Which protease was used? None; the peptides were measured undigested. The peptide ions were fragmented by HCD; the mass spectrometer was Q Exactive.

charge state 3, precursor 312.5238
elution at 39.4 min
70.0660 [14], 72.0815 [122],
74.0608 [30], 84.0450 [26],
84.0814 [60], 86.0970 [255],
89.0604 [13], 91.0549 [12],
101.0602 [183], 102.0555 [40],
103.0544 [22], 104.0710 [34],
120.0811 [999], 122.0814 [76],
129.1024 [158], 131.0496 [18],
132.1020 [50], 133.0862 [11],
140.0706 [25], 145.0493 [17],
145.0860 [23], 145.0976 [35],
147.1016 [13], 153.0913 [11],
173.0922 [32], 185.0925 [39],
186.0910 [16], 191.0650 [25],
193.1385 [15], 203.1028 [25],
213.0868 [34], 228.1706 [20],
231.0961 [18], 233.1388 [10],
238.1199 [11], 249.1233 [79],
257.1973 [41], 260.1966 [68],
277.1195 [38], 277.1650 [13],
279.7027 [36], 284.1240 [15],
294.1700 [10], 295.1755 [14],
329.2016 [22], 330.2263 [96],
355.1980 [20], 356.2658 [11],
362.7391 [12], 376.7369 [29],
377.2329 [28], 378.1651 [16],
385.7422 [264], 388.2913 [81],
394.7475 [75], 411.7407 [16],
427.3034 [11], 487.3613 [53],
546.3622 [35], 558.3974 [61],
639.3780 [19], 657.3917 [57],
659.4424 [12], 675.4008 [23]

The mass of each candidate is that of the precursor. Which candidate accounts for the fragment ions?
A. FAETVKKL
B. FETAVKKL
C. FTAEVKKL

The answer is B, FETAVKKL.

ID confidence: 0.99
Peak annotations: imm F 120.0811, y7-H2O²⁺ 385.7422, imm L/I 86.0970, imm V 72.0815, y6²⁺ 330.2263, y3 388.2913, a2 249.1233, y7²⁺ 394.7475, y2 260.1966, y5 558.3974, imm K-NH3 84.0814, y4 487.3613, y1 132.1020, internal-KK 257.1973, imm E 102.0555, b2 277.1195, y5²⁺ 279.7027, internal-TA-CO 145.0976, internal-ET-H2O 213.0868, internal-TA 173.0922, imm T 74.0608, imm E-H2O 84.0450, internal-ET-CO 203.1028, internal-VK 228.1706, internal-ET 231.0961, b3 378.1651, y6 659.4424, internal-VKK 356.2658, internal-AVKK 427.3034